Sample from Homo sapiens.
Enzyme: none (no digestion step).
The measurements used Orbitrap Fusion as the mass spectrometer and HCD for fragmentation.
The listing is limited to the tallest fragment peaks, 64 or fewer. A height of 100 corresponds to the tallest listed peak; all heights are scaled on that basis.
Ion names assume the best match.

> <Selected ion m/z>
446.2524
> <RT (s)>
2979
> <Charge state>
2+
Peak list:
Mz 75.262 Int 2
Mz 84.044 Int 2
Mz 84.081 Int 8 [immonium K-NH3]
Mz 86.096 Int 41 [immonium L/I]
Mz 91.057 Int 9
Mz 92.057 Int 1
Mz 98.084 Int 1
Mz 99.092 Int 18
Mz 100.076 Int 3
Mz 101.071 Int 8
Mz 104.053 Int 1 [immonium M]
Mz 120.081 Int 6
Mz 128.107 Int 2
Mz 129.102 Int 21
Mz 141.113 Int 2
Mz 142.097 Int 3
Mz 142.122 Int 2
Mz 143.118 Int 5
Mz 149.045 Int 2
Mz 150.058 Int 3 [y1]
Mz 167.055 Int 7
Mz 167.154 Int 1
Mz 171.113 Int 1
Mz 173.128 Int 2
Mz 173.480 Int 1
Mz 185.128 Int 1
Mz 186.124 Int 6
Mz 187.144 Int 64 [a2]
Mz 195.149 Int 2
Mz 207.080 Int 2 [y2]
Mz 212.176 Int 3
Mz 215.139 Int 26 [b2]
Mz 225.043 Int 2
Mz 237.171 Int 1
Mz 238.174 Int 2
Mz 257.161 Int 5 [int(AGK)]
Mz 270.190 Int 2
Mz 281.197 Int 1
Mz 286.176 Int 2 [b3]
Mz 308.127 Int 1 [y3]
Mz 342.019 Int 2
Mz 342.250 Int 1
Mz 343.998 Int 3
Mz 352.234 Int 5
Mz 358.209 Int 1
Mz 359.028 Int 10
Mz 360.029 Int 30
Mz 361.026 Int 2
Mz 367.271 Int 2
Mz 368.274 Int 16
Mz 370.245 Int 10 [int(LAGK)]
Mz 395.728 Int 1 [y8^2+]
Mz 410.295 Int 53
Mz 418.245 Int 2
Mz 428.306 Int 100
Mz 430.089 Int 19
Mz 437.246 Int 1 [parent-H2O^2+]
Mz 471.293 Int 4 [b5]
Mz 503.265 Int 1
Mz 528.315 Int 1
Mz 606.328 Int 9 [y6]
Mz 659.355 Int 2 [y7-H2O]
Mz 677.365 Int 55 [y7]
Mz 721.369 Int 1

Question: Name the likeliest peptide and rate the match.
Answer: TLAGKITGM
Conf.: almost certain
Not ruled out: n/a

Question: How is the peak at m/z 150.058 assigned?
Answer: Peak at m/z 150.058, assigned y1: the last residue (M), charge 1+.

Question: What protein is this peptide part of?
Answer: Polyadenylate-binding protein 1 (PABPC1, P11940), residues 576 to 584 (shared; other genes: 1).